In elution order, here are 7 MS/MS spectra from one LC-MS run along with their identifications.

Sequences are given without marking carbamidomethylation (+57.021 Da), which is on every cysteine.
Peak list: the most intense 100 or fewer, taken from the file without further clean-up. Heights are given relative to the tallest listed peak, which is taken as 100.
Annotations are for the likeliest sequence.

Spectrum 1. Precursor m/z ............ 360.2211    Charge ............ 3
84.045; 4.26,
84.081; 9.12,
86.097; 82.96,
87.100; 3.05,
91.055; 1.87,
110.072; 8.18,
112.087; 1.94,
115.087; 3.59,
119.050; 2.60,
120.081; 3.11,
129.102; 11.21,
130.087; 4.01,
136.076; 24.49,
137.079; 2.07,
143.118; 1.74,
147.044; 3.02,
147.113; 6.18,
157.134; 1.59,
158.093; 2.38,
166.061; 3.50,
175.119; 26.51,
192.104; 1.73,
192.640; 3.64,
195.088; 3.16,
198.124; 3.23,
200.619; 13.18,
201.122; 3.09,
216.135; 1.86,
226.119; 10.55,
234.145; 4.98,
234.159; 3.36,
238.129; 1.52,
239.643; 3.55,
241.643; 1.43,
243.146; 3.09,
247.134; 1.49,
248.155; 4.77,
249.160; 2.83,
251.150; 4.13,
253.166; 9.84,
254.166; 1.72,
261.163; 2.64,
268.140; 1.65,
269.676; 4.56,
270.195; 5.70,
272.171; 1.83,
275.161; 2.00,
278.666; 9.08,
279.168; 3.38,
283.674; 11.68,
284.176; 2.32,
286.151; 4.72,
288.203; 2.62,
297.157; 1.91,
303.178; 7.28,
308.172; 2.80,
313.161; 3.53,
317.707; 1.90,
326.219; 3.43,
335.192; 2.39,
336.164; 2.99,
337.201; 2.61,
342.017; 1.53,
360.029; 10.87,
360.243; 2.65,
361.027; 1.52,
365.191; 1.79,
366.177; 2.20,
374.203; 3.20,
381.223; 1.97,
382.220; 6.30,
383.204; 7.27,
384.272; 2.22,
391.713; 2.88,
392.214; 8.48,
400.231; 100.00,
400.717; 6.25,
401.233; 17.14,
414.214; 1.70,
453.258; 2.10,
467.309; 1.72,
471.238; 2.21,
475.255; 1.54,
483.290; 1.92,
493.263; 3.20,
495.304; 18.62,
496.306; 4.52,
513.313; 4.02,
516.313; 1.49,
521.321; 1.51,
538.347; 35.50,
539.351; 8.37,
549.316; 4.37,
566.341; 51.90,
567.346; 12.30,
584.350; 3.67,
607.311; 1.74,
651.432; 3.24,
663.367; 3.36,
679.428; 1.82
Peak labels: immonium Q-NH3 (84.045), immonium L/I (86.097), immonium L/I iso1 (87.100), immonium R-NH3 (112.087), y1-NH3 (158.093), y1 (175.119), y3-NH3²⁺ (192.104), int. PQ-CO (198.124), y3²⁺ (200.619), y3²⁺ iso1 (201.122), int. PQ (226.119), b4-NH3²⁺ (239.643), b4²⁺ (248.155), b2-NH3 (253.166), b2 (270.195), b5-NH3²⁺ (275.161), b5²⁺ (283.674), b5²⁺ iso1 (284.176), y2-NH3 (286.151), int. PQA (297.157), y2 (303.178), y3-H2O (382.220), y3-NH3 (383.204), y3 (400.231), y3 iso1 (401.233), int. RPQA (453.258), a4 (467.309), y8²⁺ (483.290), b4 (495.304), b4 iso1 (496.306), y4 (513.313), a5 (538.347), a5 iso1 (539.351), b5-NH3 (549.316), b5 (566.341), b5 iso1 (567.346), y5 (584.350), a6 (651.432), b6 (679.428)
Ranked matches:
1) IRPQALPQR - 0.99
Modifications: none; Molecular formula: C47H83N17O12; Monoisotopic mass: 1077.6407 Da; Precursor mass error: +0.7 ppm; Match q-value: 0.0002; Protein match: Putative lipoprotein (PBR_0174, D8DZW7); Species: Segatella baroniae; Neutral mass: 1077.641 Da; Residues whose order the peaks leave open: P3-Q4
Likely co-fragmented peptide: YIHGLTGTSK (3+), giving y1 (147.113), y2 (234.145), y3 (335.192), y4 (392.214), b3 (414.214), b4 (471.238), y5 (493.263), y7 (663.367)

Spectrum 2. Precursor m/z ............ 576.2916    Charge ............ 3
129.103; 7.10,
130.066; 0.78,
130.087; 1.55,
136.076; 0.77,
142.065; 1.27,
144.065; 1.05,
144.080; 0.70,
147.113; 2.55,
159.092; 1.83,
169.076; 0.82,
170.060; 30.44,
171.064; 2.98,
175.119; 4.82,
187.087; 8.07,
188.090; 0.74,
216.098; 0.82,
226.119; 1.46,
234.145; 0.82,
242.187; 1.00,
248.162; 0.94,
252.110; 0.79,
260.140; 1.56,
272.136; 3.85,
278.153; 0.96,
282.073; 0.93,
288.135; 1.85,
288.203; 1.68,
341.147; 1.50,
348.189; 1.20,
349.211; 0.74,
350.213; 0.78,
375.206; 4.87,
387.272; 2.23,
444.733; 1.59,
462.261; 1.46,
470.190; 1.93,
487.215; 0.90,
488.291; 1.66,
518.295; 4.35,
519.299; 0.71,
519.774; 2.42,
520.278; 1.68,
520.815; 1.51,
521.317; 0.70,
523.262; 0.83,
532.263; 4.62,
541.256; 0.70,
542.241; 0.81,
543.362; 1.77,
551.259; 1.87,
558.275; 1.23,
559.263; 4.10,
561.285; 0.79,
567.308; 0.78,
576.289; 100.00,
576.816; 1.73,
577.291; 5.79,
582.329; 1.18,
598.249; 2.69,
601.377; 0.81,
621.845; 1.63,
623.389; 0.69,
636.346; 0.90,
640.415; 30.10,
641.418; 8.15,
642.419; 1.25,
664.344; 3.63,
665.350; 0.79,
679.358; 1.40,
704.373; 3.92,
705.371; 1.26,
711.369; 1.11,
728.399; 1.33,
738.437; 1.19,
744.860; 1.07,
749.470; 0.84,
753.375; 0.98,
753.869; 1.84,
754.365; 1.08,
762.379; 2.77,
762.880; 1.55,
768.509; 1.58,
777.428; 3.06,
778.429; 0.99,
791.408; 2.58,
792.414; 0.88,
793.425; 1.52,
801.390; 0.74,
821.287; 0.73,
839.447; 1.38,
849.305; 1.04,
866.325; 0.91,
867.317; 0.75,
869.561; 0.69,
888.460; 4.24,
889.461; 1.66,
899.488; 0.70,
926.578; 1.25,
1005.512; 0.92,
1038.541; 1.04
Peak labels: y1-H2O (129.103), y1-NH3 (130.087), y1 (147.113), immonium W (159.092), y2 (234.145), b2 (242.187), y3 (348.189), y8²⁺ (444.733), y5 (518.295), y5 iso1 (519.299), b5 (582.329), y6 (704.373), y6 iso1 (705.371), b6 (711.369), y7 (791.408), y7 iso1 (792.414), y8 (888.460), y8 iso1 (889.461), b9-H2O (1005.512)
Ranked matches:
1) KLPQDEQPSWGLNSK - 0.90
Modifications: none; Molecular formula: C76H119N21O25; Monoisotopic mass: 1725.8686 Da; Precursor mass error: -9.0 ppm; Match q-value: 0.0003; Protein match: Peptidase family M49 (PBR_0117, D8DXT4); Species: Segatella baroniae; Neutral mass: 1725.853 Da; Residues whose order the peaks leave open: K1-L2, P3-D5, G11-L12

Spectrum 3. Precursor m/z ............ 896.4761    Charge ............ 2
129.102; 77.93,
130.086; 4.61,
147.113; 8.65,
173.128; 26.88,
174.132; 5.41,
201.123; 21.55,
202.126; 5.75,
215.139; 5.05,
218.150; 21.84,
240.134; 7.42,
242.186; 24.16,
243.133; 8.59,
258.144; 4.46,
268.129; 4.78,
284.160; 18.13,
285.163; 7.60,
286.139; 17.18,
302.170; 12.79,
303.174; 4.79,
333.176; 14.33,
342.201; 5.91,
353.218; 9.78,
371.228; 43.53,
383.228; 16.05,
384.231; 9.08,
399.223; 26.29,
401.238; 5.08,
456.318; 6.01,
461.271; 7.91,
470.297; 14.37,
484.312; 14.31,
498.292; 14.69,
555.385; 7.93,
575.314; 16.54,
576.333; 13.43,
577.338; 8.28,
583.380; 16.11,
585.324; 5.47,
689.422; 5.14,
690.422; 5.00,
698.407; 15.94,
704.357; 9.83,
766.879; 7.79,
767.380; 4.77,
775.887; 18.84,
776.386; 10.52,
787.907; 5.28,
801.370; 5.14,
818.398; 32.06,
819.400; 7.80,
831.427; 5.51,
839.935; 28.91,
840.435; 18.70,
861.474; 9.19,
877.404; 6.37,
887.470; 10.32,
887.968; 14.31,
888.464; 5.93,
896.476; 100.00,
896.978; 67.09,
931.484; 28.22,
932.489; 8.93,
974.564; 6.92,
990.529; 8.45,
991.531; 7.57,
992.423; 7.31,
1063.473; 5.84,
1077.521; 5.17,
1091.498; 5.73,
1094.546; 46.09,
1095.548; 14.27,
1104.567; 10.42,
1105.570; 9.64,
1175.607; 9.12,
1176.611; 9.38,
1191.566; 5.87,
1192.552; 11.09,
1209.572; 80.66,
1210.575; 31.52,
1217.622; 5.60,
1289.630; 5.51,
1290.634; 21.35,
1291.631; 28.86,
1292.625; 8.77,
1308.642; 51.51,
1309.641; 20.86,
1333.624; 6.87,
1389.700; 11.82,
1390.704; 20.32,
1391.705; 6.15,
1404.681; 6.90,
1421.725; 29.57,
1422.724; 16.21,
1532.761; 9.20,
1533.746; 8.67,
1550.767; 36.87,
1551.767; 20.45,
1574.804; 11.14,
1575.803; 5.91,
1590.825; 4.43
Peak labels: y1-H2O (129.102), y1-NH3 (130.086), y1 (147.113), y2-NH3 (201.123), y2-NH3 iso1 (202.126), int. EL-CO (215.139), y2 (218.150), int. KE-H2O (240.134), b2 (242.186), int. EL (243.133), int. KE (258.144), y3 (333.176), int. ELV (342.201), b3-H2O (353.218), b3 (371.228), a4 (456.318), y4 (461.271), int. KELV (470.297), b4 (484.312), a5 (555.385), y5 (575.314), b5 (583.380), b6 (698.407), y6 (704.357), y13-H2O²⁺ (766.879), y13-H2O²⁺ iso1 (767.380), y13²⁺ (775.887), y13²⁺ iso1 (776.386), b13²⁺ (787.907), y7-NH3 (801.370), y7 (818.398), y7 iso1 (819.400), y14-NH3²⁺ (831.427), y14²⁺ (839.935), y14²⁺ iso1 (840.435), b7 (861.474), prec-H2O²⁺ (887.470), prec-NH3²⁺ (887.968), prec-NH3²⁺ iso1 (888.464), prec²⁺ (896.476), prec²⁺ iso1 (896.978), y8 (931.484), y8 iso1 (932.489), y9-NH3 (1077.521), y9 (1094.546), y9 iso1 (1095.548), y10-H2O (1191.566), y10-NH3 (1192.552), y10 (1209.572), y10 iso1 (1210.575), y11-H2O (1290.634), y11-H2O iso1 (1291.631), y11-H2O iso2 (1292.625), y11 (1308.642), y11 iso1 (1309.641), y12 (1421.725), y12 iso1 (1422.724), y13-H2O (1532.761), y13-NH3 (1533.746), y13 (1550.767), y13 iso1 (1551.767), b13 (1574.804), b13 iso1 (1575.803)
Ranked matches:
1) IKELVDYLNENKDAK - 0.99
Modifications: none; Molecular formula: C79H130N20O27; Monoisotopic mass: 1790.9414 Da; Precursor mass error: -2.1 ppm; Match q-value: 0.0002; Protein match: Major outer membrane protein OmpA (PBR_1963, D8DWD3); Species: Segatella baroniae; Neutral mass: 1790.938 Da; Residues whose order the peaks leave open: none
Likely co-fragmented peptide: TVTVVDANGNEIGTASIK (2+), giving b3 (302.170), b4 (401.238), y6 (576.333), y7 (689.422), y13 (1289.630)

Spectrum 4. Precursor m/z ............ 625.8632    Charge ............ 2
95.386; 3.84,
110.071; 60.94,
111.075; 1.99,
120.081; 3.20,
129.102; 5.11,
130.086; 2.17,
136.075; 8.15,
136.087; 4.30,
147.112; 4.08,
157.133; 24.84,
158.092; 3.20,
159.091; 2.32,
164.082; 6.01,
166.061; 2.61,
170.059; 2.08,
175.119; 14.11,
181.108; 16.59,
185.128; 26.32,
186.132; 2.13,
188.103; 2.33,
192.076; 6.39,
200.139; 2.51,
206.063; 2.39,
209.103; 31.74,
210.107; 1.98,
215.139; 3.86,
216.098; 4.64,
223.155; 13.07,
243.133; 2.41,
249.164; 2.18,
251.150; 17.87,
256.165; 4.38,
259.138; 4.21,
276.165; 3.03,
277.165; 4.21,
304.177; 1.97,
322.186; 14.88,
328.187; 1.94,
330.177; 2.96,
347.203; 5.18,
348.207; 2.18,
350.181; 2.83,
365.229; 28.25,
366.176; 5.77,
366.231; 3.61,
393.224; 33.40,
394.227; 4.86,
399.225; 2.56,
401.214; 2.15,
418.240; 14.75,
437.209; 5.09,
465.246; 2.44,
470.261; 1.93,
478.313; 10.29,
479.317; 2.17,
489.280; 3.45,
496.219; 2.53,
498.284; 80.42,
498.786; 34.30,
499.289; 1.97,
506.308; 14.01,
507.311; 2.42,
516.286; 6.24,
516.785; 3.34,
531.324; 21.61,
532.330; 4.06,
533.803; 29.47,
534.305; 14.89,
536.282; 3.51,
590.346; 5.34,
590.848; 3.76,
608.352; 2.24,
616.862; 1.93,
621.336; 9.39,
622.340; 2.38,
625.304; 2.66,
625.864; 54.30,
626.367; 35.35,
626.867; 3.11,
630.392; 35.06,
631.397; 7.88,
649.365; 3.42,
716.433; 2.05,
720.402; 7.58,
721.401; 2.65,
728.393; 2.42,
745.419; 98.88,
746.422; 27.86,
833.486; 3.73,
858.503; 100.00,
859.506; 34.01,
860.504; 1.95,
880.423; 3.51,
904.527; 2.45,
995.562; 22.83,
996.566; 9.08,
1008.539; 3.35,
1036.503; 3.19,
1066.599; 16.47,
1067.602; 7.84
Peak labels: immonium H (110.071), immonium H iso1 (111.075), a2 (157.133), y1-NH3 (158.092), y1 (175.119), int. AH-CO (181.108), b2 (185.128), b2 iso1 (186.132), int. AH (209.103), int. AH iso1 (210.107), int. HL-CO (223.155), int. HL (251.150), b3 (256.165), y2-NH3 (259.138), y2 (276.165), int. LAH (322.186), int. LDV (328.187), y3-NH3 (330.177), y3 (347.203), y3 iso1 (348.207), a4 (365.229), int. HLD (366.176), a4 iso1 (366.231), b4 (393.224), b4 iso1 (394.227), int. DVLA (399.225), y4-NH3 (401.214), y4 (418.240), int. HLDV (465.246), a5 (478.313), a5 iso1 (479.317), y9-H2O²⁺ (489.280), y9²⁺ (498.284), y9²⁺ iso1 (498.786), y9²⁺ iso2 (499.289), b5 (506.308), b5 iso1 (507.311), y5 (531.324), y5 iso1 (532.330), y10²⁺ (533.803), y10²⁺ iso1 (534.305), y11²⁺ (590.346), y11²⁺ iso1 (590.848), prec-H2O²⁺ (616.862), b6 (621.336), b6 iso1 (622.340), prec²⁺ (625.864), prec²⁺ iso1 (626.367), prec²⁺ iso2 (626.867), y6 (630.392), y6 iso1 (631.397), b7 (720.402), b7 iso1 (721.401), y7-NH3 (728.393), y7 (745.419), y7 iso1 (746.422), b8 (833.486), y8 (858.503), y8 iso1 (859.506), y8 iso2 (860.504), b9 (904.527), y9 (995.562), y9 iso1 (996.566), y10 (1066.599), y10 iso1 (1067.602)
Ranked matches:
1) ALAHLDVLAATR - 0.99
Modifications: none; Molecular formula: C55H95N17O16; Monoisotopic mass: 1249.7143 Da; Precursor mass error: -1.9 ppm; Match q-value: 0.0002; Protein match: Alpha-2-macroglobulin family N-region (PBR_0909, D8DVA9); Species: Segatella baroniae; Neutral mass: 1249.712 Da; Residues whose order the peaks leave open: none

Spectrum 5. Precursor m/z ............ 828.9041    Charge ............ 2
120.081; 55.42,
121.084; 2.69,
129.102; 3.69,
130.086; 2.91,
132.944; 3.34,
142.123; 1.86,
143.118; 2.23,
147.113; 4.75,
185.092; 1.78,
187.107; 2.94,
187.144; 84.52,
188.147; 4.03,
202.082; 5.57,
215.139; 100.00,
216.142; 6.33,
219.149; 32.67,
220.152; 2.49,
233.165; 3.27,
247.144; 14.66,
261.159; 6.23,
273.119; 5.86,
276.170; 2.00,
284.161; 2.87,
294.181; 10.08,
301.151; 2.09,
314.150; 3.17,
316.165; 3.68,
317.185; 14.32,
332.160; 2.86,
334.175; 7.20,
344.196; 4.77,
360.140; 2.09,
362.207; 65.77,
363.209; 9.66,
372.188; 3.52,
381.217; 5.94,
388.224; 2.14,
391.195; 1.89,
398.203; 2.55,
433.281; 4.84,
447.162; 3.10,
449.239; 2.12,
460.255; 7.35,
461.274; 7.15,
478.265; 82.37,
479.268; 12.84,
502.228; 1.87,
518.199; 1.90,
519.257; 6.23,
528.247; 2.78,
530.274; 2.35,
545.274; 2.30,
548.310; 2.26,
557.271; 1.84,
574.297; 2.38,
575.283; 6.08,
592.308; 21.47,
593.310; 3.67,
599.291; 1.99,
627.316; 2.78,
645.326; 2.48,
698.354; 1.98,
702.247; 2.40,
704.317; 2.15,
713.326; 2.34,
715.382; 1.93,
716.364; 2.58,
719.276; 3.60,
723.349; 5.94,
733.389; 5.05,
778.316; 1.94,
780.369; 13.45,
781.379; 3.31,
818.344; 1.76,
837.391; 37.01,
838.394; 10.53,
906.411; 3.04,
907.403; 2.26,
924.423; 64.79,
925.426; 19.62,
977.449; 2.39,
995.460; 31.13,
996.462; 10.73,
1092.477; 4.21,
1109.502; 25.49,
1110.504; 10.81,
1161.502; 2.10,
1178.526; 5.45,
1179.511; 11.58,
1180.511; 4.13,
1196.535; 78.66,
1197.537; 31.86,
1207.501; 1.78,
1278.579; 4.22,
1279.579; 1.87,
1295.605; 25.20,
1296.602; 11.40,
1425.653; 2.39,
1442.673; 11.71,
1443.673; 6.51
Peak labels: immonium F (120.081), immonium F iso1 (121.084), y1-H2O (129.102), y1-NH3 (130.086), y1 (147.113), int. PS (185.092), int. VS (187.107), a2 (187.144), a2 iso1 (188.147), int. SN (202.082), b2 (215.139), b2 iso1 (216.142), int. FV-CO (219.149), int. FV-CO iso1 (220.152), int. LF-CO (233.165), int. FV (247.144), int. LF (261.159), int. SNA (273.119), y2-H2O (276.170), y2 (294.181), int. VSN (301.151), int. PSF-H2O (314.150), int. FVS-H2O (316.165), int. PSF (332.160), int. FVS (334.175), b3-H2O (344.196), b3 (362.207), b3 iso1 (363.209), int. VSNA (372.188), y3 (381.217), a4 (433.281), y4-H2O (460.255), b4 (461.274), y4 (478.265), y4 iso1 (479.268), b5 (548.310), y5-H2O (574.297), y5-NH3 (575.283), y5 (592.308), y5 iso1 (593.310), b6-NH3 (645.326), y14-NH3²⁺ (713.326), b7-H2O (715.382), b7-NH3 (716.364), y6 (723.349), b7 (733.389), y7 (780.369), y7 iso1 (781.379), y8 (837.391), y8 iso1 (838.394), y9-H2O (906.411), y9-NH3 (907.403), y9 (924.423), y9 iso1 (925.426), y10-H2O (977.449), y10 (995.460), y10 iso1 (996.462), y11-NH3 (1092.477), y11 (1109.502), y11 iso1 (1110.504), y12-H2O (1178.526), y12-NH3 (1179.511), y12-NH3 iso1 (1180.511), y12 (1196.535), y12 iso1 (1197.537), y13-NH3 (1278.579), y13-NH3 iso1 (1279.579), y13 (1295.605), y13 iso1 (1296.602), y14-NH3 (1425.653), y14 (1442.673), y14 iso1 (1443.673)
Ranked matches:
1) TLFVSNASGGMNPSFK - 0.99
Modifications: none; Molecular formula: C73H113N19O23S; Monoisotopic mass: 1655.7977 Da; Precursor mass error: -2.5 ppm; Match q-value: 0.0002; Protein match: Purine nucleoside phosphorylase (PBR_0312, D8E086); Species: Segatella baroniae; Neutral mass: 1655.794 Da; Residues whose order the peaks leave open: T1-L2

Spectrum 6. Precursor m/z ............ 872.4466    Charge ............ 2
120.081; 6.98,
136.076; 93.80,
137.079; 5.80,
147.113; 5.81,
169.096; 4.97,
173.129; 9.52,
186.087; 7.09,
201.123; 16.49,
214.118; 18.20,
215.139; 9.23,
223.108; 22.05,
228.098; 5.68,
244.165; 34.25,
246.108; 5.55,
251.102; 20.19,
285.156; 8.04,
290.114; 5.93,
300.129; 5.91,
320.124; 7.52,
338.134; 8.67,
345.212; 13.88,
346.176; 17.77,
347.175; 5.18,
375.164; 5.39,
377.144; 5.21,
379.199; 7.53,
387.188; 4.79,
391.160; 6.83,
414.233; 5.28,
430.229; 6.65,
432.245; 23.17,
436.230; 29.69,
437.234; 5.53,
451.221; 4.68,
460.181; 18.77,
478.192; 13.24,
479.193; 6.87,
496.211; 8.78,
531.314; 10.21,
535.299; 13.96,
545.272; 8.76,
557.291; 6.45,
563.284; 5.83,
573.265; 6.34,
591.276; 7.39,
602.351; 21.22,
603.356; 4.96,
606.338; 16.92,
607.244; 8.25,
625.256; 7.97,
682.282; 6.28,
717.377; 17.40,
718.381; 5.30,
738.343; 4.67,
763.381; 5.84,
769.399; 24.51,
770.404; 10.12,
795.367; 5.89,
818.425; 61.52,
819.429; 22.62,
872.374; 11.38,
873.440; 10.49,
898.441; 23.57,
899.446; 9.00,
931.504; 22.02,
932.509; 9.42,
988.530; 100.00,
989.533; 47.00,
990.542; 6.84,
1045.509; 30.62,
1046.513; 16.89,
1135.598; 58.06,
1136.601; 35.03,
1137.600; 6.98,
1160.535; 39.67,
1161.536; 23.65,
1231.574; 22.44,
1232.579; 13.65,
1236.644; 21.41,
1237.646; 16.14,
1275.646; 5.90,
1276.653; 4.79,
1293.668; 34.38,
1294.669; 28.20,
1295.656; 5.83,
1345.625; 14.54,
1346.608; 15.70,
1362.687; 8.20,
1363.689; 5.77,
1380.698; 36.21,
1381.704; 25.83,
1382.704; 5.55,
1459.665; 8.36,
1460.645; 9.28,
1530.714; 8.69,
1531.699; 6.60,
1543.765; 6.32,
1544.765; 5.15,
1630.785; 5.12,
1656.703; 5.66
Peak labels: immonium F (120.081), immonium Y (136.076), immonium Y iso1 (137.079), y1 (147.113), a2 (173.129), b2 (201.123), int. IT (215.139), int. SY-CO (223.108), int. SGT-H2O (228.098), y2 (244.165), int. SGT (246.108), int. SY (251.102), int. SYS-H2O (320.124), int. SYS (338.134), y3 (345.212), b3-H2O (346.176), int. GITD (387.188), y4-H2O (414.233), y4 (432.245), b4 (451.221), y5 (531.314), b6-H2O (591.276), y6 (602.351), y6 iso1 (603.356), y7 (717.377), y7 iso1 (718.381), b7-H2O (738.343), y15-H2O²⁺ (763.381), b8-H2O (795.367), y8 (818.425), y8 iso1 (819.429), y9 (931.504), y9 iso1 (932.509), y10 (988.530), y10 iso1 (989.533), y10 iso2 (990.542), y11 (1135.598), y11 iso1 (1136.601), y11 iso2 (1137.600), y12 (1236.644), y12 iso1 (1237.646), y13-H2O (1275.646), y13-H2O iso1 (1276.653), y13 (1293.668), y13 iso1 (1294.669), y14-H2O (1362.687), y14-H2O iso1 (1363.689), y14 (1380.698), y14 iso1 (1381.704), y14 iso2 (1382.704), y15 (1543.765), y15 iso1 (1544.765), y16 (1630.785)
Ranked matches:
1) ISYSGTFGITDAVSTPK - 0.99
Modifications: none; Molecular formula: C78H122N18O27; Monoisotopic mass: 1742.8727 Da; Precursor mass error: +3.4 ppm; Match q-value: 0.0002; Protein match: TonB-dependent receptor, plug (PBR_1734, D8DW13); Species: Segatella baroniae; Neutral mass: 1742.879 Da; Residues whose order the peaks leave open: none
Likely co-fragmented peptide: VNANNADFEYAVGGFR (2+), giving b2 (214.118), b3 (285.156), y4 (436.230), y5 (535.299), y6 (606.338), y7 (769.399), y8 (898.441), y9 (1045.509), y10 (1160.535), y11 (1231.574), y12 (1345.625), y13 (1459.665)

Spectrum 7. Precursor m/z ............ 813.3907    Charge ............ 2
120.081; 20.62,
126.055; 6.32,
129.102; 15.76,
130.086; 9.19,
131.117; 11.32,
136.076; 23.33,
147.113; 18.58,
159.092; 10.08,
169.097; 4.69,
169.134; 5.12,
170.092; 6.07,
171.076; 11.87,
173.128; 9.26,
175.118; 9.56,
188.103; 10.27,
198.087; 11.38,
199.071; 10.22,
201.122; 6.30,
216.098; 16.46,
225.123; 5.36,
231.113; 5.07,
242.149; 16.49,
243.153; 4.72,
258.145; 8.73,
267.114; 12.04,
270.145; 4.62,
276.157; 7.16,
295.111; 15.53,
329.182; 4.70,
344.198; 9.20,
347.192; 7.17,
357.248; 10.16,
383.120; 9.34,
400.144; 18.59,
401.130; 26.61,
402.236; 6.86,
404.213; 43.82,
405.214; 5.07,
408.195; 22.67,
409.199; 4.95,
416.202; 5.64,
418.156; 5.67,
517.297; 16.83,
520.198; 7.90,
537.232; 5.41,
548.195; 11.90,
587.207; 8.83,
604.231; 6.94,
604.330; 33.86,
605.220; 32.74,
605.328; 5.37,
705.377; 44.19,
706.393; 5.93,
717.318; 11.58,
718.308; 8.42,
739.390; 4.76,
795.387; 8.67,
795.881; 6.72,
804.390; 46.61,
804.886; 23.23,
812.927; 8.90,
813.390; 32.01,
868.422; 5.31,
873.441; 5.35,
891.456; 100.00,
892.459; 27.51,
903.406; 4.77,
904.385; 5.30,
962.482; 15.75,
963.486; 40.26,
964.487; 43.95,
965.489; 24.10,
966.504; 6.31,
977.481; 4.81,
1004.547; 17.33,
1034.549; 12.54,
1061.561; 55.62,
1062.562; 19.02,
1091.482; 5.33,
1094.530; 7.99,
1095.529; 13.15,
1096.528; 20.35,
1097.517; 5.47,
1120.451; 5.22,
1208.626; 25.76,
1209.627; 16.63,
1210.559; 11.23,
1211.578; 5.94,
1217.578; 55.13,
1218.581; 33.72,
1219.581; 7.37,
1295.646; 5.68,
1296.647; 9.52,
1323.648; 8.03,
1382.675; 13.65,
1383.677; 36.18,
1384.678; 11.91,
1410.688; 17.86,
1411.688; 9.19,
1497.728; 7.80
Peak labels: immonium F (120.081), y1-H2O (129.102), y1-NH3 (130.086), y1 (147.113), immonium W (159.092), int. SI-CO (173.128), a2 (188.103), b2-H2O (198.087), b2-NH3 (199.071), int. SI (201.122), b2 (216.098), int. IGA (242.149), int. IGA iso1 (243.153), y2-H2O (258.145), y2 (276.157), y3-H2O (329.182), y3 (347.192), b4-H2O (400.144), b4-NH3 (401.130), y4 (404.213), y4 iso1 (405.214), b4 (418.156), y5 (517.297), b5-NH3 (548.195), b6-H2O (604.231), y6 (604.330), b6-NH3 (605.220), y6 iso1 (605.328), y7 (705.377), b7-H2O (717.318), b7-NH3 (718.308), prec-H2O²⁺ (804.390), prec-H2O²⁺ iso1 (804.886), prec²⁺ (813.390), y8-H2O (873.441), y8 (891.456), y8 iso1 (892.459), b8-H2O (903.406), b8-NH3 (904.385), y9 (1004.547), y10 (1061.561), y10 iso1 (1062.562), b10-H2O (1091.482), y11 (1208.626), y11 iso1 (1209.627), y12 (1323.648), y13 (1410.688), y13 iso1 (1411.688), y14 (1497.728)
Ranked matches:
1) QSSDFGIWTSIGAEK - 0.99
Modifications: none; Molecular formula: C72H108N18O25; Monoisotopic mass: 1624.7733 Da; Precursor mass error: -4.0 ppm; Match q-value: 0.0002; Protein match: DUF2490 domain-containing protein (PBR_2797, D8DZH3); Species: Segatella baroniae; Neutral mass: 1624.767 Da; Residues whose order the peaks leave open: none

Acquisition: Sample organism: Segatella baroniae B14. Conditions of this sample: strain: B14; material: cells; medium: M2-B. Enzyme used for proteolysis: trypsin. Mass spectrometer: Q Exactive HF. Fragmentation method: HCD.